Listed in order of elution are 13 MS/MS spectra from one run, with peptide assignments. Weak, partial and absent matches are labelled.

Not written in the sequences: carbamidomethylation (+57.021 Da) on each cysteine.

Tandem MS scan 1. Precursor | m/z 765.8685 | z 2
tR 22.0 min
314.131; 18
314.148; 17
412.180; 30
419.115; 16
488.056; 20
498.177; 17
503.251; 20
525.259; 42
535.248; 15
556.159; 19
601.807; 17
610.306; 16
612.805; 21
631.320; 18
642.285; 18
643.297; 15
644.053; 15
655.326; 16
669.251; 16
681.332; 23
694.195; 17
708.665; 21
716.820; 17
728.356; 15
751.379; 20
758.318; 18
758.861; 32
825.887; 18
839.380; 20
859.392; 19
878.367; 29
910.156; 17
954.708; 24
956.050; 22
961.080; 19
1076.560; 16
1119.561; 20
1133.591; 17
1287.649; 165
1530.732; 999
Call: AGDPAIKDIDDDSAK (probable)
Precursor error: +1.0 ppm
Interpreted peaks:
314.131; 18 = ?
314.148; 17 = ?
412.180; 30 = b5
419.115; 16 = ?
488.056; 20 = ?
498.177; 17 = ?
503.251; 20 = ?
525.259; 42 = b6
535.248; 15 = ?
556.159; 19 = ?
601.807; 17 = ?
610.306; 16 = ?
612.805; 21 = ?
631.320; 18 = ?
642.285; 18 = ?
643.297; 15 = ?
644.053; 15 = ?
655.326; 16 = ?
669.251; 16 = ?
681.332; 23 = ?
694.195; 17 = ?
708.665; 21 = ?
716.820; 17 = ?
728.356; 15 = ?
751.379; 20 = ?
758.318; 18 = ?
758.861; 32 = ?
825.887; 18 = ?
839.380; 20 = ?
859.392; 19 = ?
878.367; 29 = y8
910.156; 17 = ?
954.708; 24 = ?
956.050; 22 = ?
961.080; 19 = ?
1076.560; 16 = ?
1119.561; 20 = y10
1133.591; 17 = ?
1287.649; 165 = y12
1530.732; 999 = ?

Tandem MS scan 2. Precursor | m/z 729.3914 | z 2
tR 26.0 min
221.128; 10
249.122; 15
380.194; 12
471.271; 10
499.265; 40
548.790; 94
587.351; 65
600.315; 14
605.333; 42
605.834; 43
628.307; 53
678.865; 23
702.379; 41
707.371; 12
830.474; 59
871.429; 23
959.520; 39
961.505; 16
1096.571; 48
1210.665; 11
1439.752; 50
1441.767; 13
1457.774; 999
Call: TFLHEKDVEIAR (secure)
Precursor error: +0.6 ppm
Interpreted peaks:
221.128; 10 = a2
249.122; 15 = b2
380.194; 12 = internal LHE
471.271; 10 = a4
499.265; 40 = b4
548.790; 94 = y9^2+
587.351; 65 = y5
600.315; 14 = a5
605.333; 42 = y10^2+
605.834; 43 = y10^2+ isotope
628.307; 53 = b5
678.865; 23 = y11^2+
702.379; 41 = y6
707.371; 12 = ?
830.474; 59 = y7
871.429; 23 = b7
959.520; 39 = y8
961.505; 16 = ?
1096.571; 48 = y9
1210.665; 11 = ?
1439.752; 50 = ?
1441.767; 13 = ?
1457.774; 999 = prec

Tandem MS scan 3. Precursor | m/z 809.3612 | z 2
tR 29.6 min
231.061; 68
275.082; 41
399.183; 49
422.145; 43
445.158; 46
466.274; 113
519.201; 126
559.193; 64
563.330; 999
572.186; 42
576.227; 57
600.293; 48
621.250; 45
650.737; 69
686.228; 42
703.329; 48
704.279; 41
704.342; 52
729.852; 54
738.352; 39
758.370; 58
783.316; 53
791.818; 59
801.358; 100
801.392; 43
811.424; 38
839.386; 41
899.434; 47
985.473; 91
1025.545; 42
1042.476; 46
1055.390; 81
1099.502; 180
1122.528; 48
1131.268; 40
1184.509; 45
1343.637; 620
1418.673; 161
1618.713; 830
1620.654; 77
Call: CNPFGGSGYDPPPPR (probable)
Precursor error: +2.3 ppm
Interpreted peaks:
231.061; 68 = ?
275.082; 41 = b2
399.183; 49 = ?
422.145; 43 = ?
445.158; 46 = ?
466.274; 113 = y4
519.201; 126 = b4
559.193; 64 = b5-NH3
563.330; 999 = y5
572.186; 42 = ?
576.227; 57 = b5
600.293; 48 = ?
621.250; 45 = ?
650.737; 69 = ?
686.228; 42 = ?
703.329; 48 = ?
704.279; 41 = ?
704.342; 52 = ?
729.852; 54 = ?
738.352; 39 = ?
758.370; 58 = ?
783.316; 53 = ?
791.818; 59 = ?
801.358; 100 = ?
801.392; 43 = ?
811.424; 38 = ?
839.386; 41 = ?
899.434; 47 = ?
985.473; 91 = y9
1025.545; 42 = ?
1042.476; 46 = y10
1055.390; 81 = b10
1099.502; 180 = y11
1122.528; 48 = ?
1131.268; 40 = ?
1184.509; 45 = ?
1343.637; 620 = y13
1418.673; 161 = ?
1618.713; 830 = ?
1620.654; 77 = ?

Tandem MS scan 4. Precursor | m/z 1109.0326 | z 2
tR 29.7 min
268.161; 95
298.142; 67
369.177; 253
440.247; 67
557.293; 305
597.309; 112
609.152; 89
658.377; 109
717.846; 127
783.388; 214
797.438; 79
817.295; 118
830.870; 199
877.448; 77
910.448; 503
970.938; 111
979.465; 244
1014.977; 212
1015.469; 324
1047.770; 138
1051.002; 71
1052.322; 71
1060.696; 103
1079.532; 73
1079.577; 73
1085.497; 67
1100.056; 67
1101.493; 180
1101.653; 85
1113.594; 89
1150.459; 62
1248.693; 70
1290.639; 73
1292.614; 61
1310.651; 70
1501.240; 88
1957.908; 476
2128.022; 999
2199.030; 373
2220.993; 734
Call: RGPYALHDPAPDGSPEPEAAVA (probable)
Precursor error: +0.4 ppm
Interpreted peaks:
268.161; 95 = ?
298.142; 67 = internal PEA
369.177; 253 = internal PEAA
440.247; 67 = ?
557.293; 305 = y6
597.309; 112 = ?
609.152; 89 = ?
658.377; 109 = b6
717.846; 127 = b14^2+
783.388; 214 = y8
797.438; 79 = ?
817.295; 118 = ?
830.870; 199 = ?
877.448; 77 = ?
910.448; 503 = b8
970.938; 111 = b19-NH3^2+
979.465; 244 = b19^2+
1014.977; 212 = b20^2+
1015.469; 324 = ?
1047.770; 138 = ?
1051.002; 71 = ?
1052.322; 71 = ?
1060.696; 103 = ?
1079.532; 73 = ?
1079.577; 73 = ?
1085.497; 67 = ?
1100.056; 67 = ?
1101.493; 180 = ?
1101.653; 85 = ?
1113.594; 89 = ?
1150.459; 62 = ?
1248.693; 70 = ?
1290.639; 73 = b12
1292.614; 61 = ?
1310.651; 70 = ?
1501.240; 88 = ?
1957.908; 476 = b19
2128.022; 999 = b21
2199.030; 373 = ?
2220.993; 734 = ?

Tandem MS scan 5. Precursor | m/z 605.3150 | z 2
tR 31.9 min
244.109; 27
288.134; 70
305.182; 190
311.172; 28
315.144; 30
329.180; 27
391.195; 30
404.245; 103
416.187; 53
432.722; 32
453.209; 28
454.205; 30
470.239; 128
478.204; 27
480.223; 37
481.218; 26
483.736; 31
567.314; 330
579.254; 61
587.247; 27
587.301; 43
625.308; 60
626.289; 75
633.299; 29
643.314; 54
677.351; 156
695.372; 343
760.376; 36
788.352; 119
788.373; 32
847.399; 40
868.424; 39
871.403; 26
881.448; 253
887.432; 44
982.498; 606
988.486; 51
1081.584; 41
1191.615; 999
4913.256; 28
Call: QVTWQYVTGK (secure)
Precursor error: -2.9 ppm
Interpreted peaks:
244.109; 27 = ?
288.134; 70 = internal TW
305.182; 190 = y3
311.172; 28 = b3-H2O
315.144; 30 = internal WQ
329.180; 27 = b3
391.195; 30 = internal QYV
404.245; 103 = y4
416.187; 53 = ?
432.722; 32 = y7-NH3^2+
453.209; 28 = ?
454.205; 30 = ?
470.239; 128 = ?
478.204; 27 = ?
480.223; 37 = ?
481.218; 26 = ?
483.736; 31 = ?
567.314; 330 = y5
579.254; 61 = internal TWQY
587.247; 27 = ?
587.301; 43 = ?
625.308; 60 = b5-H2O
626.289; 75 = b5-NH3
633.299; 29 = ?
643.314; 54 = b5
677.351; 156 = y6-H2O
695.372; 343 = y6
760.376; 36 = ?
788.352; 119 = ?
788.373; 32 = b6-H2O
847.399; 40 = ?
868.424; 39 = ?
871.403; 26 = ?
881.448; 253 = y7
887.432; 44 = b7-H2O
982.498; 606 = y8
988.486; 51 = b8-H2O
1081.584; 41 = y9
1191.615; 999 = ?
4913.256; 28 = ?

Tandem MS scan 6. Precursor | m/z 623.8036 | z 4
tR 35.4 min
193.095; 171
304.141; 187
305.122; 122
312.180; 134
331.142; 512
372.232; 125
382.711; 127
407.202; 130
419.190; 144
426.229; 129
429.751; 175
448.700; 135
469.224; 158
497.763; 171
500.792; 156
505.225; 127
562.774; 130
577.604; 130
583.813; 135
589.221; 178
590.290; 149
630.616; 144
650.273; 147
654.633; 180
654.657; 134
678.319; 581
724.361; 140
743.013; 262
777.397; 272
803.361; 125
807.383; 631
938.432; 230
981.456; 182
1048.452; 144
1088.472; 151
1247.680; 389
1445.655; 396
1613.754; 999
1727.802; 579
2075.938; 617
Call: VGLFGGSFNPAHEGHAHVAETAMR (probable)
Precursor error: +1.5 ppm
Interpreted peaks:
193.095; 171 = ?
304.141; 187 = y5^2+
305.122; 122 = ?
312.180; 134 = ?
331.142; 512 = ?
372.232; 125 = ?
382.711; 127 = ?
407.202; 130 = ?
419.190; 144 = ?
426.229; 129 = ?
429.751; 175 = ?
448.700; 135 = ?
469.224; 158 = ?
497.763; 171 = ?
500.792; 156 = ?
505.225; 127 = ?
562.774; 130 = ?
577.604; 130 = ?
583.813; 135 = ?
589.221; 178 = ?
590.290; 149 = y11^2+
630.616; 144 = ?
650.273; 147 = ?
654.633; 180 = y18^3+
654.657; 134 = ?
678.319; 581 = y6
724.361; 140 = ?
743.013; 262 = ?
777.397; 272 = y7
803.361; 125 = ?
807.383; 631 = y15^2+
938.432; 230 = ?
981.456; 182 = y18^2+
1048.452; 144 = ?
1088.472; 151 = ?
1247.680; 389 = ?
1445.655; 396 = y13
1613.754; 999 = y15
1727.802; 579 = y16
2075.938; 617 = y20

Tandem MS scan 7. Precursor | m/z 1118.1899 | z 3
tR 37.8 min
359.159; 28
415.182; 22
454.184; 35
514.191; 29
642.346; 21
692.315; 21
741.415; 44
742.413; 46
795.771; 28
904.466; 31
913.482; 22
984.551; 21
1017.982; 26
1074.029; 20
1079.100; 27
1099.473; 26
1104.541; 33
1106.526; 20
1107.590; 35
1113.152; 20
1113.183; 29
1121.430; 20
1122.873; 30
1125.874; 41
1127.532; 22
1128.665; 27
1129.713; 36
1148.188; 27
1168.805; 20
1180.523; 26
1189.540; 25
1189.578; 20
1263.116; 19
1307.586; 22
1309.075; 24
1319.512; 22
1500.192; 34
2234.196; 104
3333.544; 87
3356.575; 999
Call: KDDVALVFEGDEPGTSSTLTYGQLHEEVCR (probable)
Precursor error: -2.6 ppm
Interpreted peaks:
359.159; 28 = b3
415.182; 22 = y6^2+
454.184; 35 = ?
514.191; 29 = ?
642.346; 21 = b6
692.315; 21 = y5
741.415; 44 = b7
742.413; 46 = ?
795.771; 28 = ?
904.466; 31 = ?
913.482; 22 = ?
984.551; 21 = ?
1017.982; 26 = y18^2+
1074.029; 20 = ?
1079.100; 27 = ?
1099.473; 26 = ?
1104.541; 33 = b21-H2O^2+
1106.526; 20 = ?
1107.590; 35 = ?
1113.152; 20 = ?
1113.183; 29 = ?
1121.430; 20 = ?
1122.873; 30 = ?
1125.874; 41 = ?
1127.532; 22 = y9
1128.665; 27 = ?
1129.713; 36 = ?
1148.188; 27 = ?
1168.805; 20 = ?
1180.523; 26 = ?
1189.540; 25 = ?
1189.578; 20 = b11
1263.116; 19 = ?
1307.586; 22 = ?
1309.075; 24 = ?
1319.512; 22 = ?
1500.192; 34 = ?
2234.196; 104 = ?
3333.544; 87 = ?
3356.575; 999 = ?

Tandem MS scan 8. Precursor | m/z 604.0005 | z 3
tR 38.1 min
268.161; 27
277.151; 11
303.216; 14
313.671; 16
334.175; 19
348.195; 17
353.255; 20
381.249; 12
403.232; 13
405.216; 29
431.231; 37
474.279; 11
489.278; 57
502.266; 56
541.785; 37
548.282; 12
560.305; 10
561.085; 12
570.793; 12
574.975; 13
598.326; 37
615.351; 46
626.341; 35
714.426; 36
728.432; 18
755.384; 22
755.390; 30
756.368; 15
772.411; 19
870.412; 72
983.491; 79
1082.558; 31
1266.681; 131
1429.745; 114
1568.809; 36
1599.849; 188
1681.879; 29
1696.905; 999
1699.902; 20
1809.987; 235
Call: LPGLYAIVLDEHGERK (secure)
Precursor error: +0.7 ppm
Interpreted peaks:
268.161; 27 = b3
277.151; 11 = ?
303.216; 14 = y2
313.671; 16 = y5^2+
334.175; 19 = internal GLY
348.195; 17 = ?
353.255; 20 = a4
381.249; 12 = b4
403.232; 13 = ?
405.216; 29 = internal GLYA
431.231; 37 = internal PGLY
474.279; 11 = ?
489.278; 57 = y4
502.266; 56 = internal PGLYA
541.785; 37 = y9^2+
548.282; 12 = ?
560.305; 10 = ?
561.085; 12 = ?
570.793; 12 = ?
574.975; 13 = ?
598.326; 37 = y10^2+
615.351; 46 = b6
626.341; 35 = y5
714.426; 36 = ?
728.432; 18 = b7
755.384; 22 = y6
755.390; 30 = ?
756.368; 15 = ?
772.411; 19 = ?
870.412; 72 = y7
983.491; 79 = y8
1082.558; 31 = y9
1266.681; 131 = y11
1429.745; 114 = y12
1568.809; 36 = ?
1599.849; 188 = y14
1681.879; 29 = ?
1696.905; 999 = y15
1699.902; 20 = ?
1809.987; 235 = prec

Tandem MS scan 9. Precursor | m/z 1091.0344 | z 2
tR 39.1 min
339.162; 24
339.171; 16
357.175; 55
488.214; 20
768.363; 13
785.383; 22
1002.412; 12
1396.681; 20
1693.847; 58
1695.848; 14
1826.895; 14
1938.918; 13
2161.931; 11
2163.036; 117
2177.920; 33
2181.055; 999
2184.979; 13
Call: ELNMPVTPLALNCGSHWNK (probable)
Precursor error: +1.6 ppm
Interpreted peaks:
339.162; 24 = b3-H2O
339.171; 16 = ?
357.175; 55 = b3
488.214; 20 = b4
768.363; 13 = b7-NH3
785.383; 22 = b7
1002.412; 12 = y8
1396.681; 20 = y12
1693.847; 58 = y15
1695.848; 14 = ?
1826.895; 14 = ?
1938.918; 13 = y17
2161.931; 11 = ?
2163.036; 117 = ?
2177.920; 33 = ?
2181.055; 999 = prec
2184.979; 13 = ?

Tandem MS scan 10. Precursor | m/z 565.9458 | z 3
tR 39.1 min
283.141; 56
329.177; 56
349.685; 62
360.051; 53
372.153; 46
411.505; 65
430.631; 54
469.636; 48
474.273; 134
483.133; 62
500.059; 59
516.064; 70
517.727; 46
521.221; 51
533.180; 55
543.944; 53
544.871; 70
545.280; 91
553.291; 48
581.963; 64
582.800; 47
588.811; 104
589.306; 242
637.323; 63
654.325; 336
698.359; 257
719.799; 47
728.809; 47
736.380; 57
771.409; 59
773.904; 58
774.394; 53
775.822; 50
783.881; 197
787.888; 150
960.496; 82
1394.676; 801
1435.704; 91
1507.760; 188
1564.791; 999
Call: MGLSMAQLEEQFRR (probable)
Precursor error: -4.5 ppm
Interpreted peaks:
283.141; 56 = ?
329.177; 56 = ?
349.685; 62 = ?
360.051; 53 = ?
372.153; 46 = ?
411.505; 65 = ?
430.631; 54 = ?
469.636; 48 = ?
474.273; 134 = ?
483.133; 62 = ?
500.059; 59 = ?
516.064; 70 = ?
517.727; 46 = ?
521.221; 51 = ?
533.180; 55 = ?
543.944; 53 = ?
544.871; 70 = ?
545.280; 91 = ?
553.291; 48 = y8^2+
581.963; 64 = ?
582.800; 47 = ?
588.811; 104 = y9^2+
589.306; 242 = ?
637.323; 63 = ?
654.325; 336 = y10^2+
698.359; 257 = ?
719.799; 47 = ?
728.809; 47 = ?
736.380; 57 = ?
771.409; 59 = ?
773.904; 58 = y13-H2O^2+
774.394; 53 = y13-NH3^2+
775.822; 50 = ?
783.881; 197 = ?
787.888; 150 = ?
960.496; 82 = y7-NH3
1394.676; 801 = y11
1435.704; 91 = ?
1507.760; 188 = y12
1564.791; 999 = y13

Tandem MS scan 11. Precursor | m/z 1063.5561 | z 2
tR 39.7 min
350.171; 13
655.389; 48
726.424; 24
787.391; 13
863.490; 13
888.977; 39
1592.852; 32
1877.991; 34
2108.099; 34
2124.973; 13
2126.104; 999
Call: TFTPSPGVITDFHAPGGLGVR (probable)
Precursor error: +0.9 ppm
Interpreted peaks:
350.171; 13 = b3
655.389; 48 = y7
726.424; 24 = y8
787.391; 13 = b8
863.490; 13 = y9
888.977; 39 = y18^2+
1592.852; 32 = y16
1877.991; 34 = y19
2108.099; 34 = ?
2124.973; 13 = ?
2126.104; 999 = prec

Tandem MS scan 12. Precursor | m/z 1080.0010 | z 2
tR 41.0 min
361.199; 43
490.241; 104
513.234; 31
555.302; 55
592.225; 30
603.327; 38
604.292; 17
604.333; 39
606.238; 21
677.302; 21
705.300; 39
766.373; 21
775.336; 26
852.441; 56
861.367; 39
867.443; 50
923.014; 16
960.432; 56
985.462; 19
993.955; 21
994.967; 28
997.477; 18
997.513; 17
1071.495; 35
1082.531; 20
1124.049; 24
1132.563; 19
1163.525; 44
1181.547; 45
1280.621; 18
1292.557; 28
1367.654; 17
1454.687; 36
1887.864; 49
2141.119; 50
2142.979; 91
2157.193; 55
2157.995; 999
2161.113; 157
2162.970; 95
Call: TAVCCLSSVNAETYLEWR (secure)
Precursor error: +2.4 ppm
Interpreted peaks:
361.199; 43 = y2
490.241; 104 = y3
513.234; 31 = ?
555.302; 55 = ?
592.225; 30 = b5
603.327; 38 = y4
604.292; 17 = ?
604.333; 39 = ?
606.238; 21 = ?
677.302; 21 = ?
705.300; 39 = b6
766.373; 21 = ?
775.336; 26 = ?
852.441; 56 = ?
861.367; 39 = b8-H2O
867.443; 50 = y6
923.014; 16 = ?
960.432; 56 = b9-H2O
985.462; 19 = y16-NH3^2+
993.955; 21 = y16^2+
994.967; 28 = ?
997.477; 18 = ?
997.513; 17 = ?
1071.495; 35 = prec-NH3^2+
1082.531; 20 = ?
1124.049; 24 = ?
1132.563; 19 = ?
1163.525; 44 = b11
1181.547; 45 = y9
1280.621; 18 = y10
1292.557; 28 = b12
1367.654; 17 = y11
1454.687; 36 = y12
1887.864; 49 = y15
2141.119; 50 = ?
2142.979; 91 = ?
2157.193; 55 = ?
2157.995; 999 = ?
2161.113; 157 = ?
2162.970; 95 = ?

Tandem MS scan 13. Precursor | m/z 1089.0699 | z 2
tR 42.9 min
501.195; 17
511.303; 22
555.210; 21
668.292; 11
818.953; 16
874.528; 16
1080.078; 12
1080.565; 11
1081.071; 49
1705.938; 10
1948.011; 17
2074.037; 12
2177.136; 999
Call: IDNEAAAFELTQHLIGLGHK (uncertain)
Interpreted peaks:
501.195; 17 = ?
511.303; 22 = y5
555.210; 21 = ?
668.292; 11 = b7-NH3
818.953; 16 = ?
874.528; 16 = y8
1080.078; 12 = prec-H2O^2+
1080.565; 11 = prec-NH3^2+
1081.071; 49 = ?
1705.938; 10 = y16
1948.011; 17 = ?
2074.037; 12 = ?
2177.136; 999 = prec

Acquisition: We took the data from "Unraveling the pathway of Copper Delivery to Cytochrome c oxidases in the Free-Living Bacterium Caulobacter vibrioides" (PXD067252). The sample derives from Caulobacter vibrioides NA1000. Sample conditions: strain: NA1000; material: whole cells. Protease: trypsin. Instrument: timsTOF Pro.